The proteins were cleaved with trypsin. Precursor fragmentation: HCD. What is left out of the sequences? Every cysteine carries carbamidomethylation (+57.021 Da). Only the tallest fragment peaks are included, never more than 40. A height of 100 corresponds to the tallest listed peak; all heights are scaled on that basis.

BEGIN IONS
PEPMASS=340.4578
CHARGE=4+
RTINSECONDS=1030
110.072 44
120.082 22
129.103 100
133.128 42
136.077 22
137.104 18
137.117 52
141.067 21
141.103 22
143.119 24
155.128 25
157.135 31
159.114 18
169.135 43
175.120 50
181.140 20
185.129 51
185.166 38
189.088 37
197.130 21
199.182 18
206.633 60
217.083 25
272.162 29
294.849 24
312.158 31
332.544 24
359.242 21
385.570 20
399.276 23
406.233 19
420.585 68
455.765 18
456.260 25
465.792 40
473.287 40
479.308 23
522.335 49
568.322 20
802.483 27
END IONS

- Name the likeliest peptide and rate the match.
  VSELKEELKKR
ID confidence: secure

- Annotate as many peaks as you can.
  420.585: y10+++
175.120: y1+
522.335: y8++
465.792: y7++
802.483: y6+
159.114: a2+